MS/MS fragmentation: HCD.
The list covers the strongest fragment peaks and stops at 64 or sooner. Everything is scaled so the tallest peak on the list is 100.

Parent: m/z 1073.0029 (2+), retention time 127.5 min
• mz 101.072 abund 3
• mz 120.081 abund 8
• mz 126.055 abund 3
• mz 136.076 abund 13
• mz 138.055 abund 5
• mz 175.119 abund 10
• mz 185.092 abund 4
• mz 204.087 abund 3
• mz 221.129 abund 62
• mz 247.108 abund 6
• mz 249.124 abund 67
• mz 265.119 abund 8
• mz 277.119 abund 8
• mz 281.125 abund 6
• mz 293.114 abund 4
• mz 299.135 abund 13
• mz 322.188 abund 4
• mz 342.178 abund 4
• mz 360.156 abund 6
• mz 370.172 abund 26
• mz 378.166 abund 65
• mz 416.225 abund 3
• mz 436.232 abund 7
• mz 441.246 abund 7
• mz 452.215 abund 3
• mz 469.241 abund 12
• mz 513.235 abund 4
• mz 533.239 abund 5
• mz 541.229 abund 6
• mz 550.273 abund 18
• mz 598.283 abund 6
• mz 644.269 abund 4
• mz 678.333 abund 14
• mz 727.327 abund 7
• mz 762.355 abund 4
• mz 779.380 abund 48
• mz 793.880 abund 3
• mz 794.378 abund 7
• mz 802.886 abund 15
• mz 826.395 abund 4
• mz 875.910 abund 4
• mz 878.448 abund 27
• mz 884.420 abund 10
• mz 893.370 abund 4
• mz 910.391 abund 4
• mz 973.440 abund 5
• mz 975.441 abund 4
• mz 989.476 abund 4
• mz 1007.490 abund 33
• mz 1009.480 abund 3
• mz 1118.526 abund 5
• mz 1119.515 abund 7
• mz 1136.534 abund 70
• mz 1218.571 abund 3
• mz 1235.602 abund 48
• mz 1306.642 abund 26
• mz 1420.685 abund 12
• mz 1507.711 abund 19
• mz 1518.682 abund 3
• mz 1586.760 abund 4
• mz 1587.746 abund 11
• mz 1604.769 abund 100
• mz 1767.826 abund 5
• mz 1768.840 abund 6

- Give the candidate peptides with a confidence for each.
  1. TFEYPSNAVEEVTQNNFR (confidence 0.99)

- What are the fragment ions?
  y(1) = 175.119 | y(2) = 322.188 | y(3) = 436.232 | y(4) = 550.273 | y(5) = 678.333 | y(6) = 779.380 | y(7) = 878.448 | y(8) = 1007.490 | y(9) = 1136.534 | y(10) = 1235.602 | y(11) = 1306.642 | y(12) = 1420.685 | y(13) = 1507.711 | y(14) = 1604.769 | y(14)²⁺ = 802.886 | y(15) = 1767.826 | y(15)²⁺ = 884.420 | b(2) = 249.124 | b(3) = 378.166 | b(4) = 541.229 | b(8) = 910.391 | y(6)-NH3 = 762.355 | y(8)-H2O = 989.476 | y(9)-H2O = 1118.526 | y(9)-NH3 = 1119.515 | y(10)-NH3 = 1218.571 | y(14)-H2O = 1586.760 | y(14)-NH3 = 1587.746 | y(14)-H2O²⁺ = 793.880 | y(14)-NH3²⁺ = 794.378 | y(15)-NH3²⁺ = 875.910 | b(3)-H2O = 360.156 | b(8)-NH3 = 893.370 | a(2) = 221.129 | a(4) = 513.235 | internal-PS = 185.092 | internal-EY-CO = 265.119 | internal-FE = 277.119 | internal-PSN-H2O = 281.125 | internal-EY = 293.114 | internal-PSN = 299.135 | internal-PSNA = 370.172 | internal-PSNAV = 469.241 | internal-PSNAVE = 598.283 | Imm-Q = 101.072 | Imm-F = 120.081 | Imm-Y = 136.076 | y(15) M+1 = 1768.840

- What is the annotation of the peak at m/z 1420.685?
  m/z 1420.685: y(12), the last 12 residues (NAVEEVTQNNFR), charge 1+.

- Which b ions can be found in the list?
  b2, b3, b4 and b8.

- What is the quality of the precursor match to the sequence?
  The m/z calculates to 1072.9978, so the error is +4.7 ppm.

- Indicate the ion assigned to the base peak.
  m/z 1604.769: y(14), the last 14 residues (PSNAVEEVTQNNFR), charge 1+.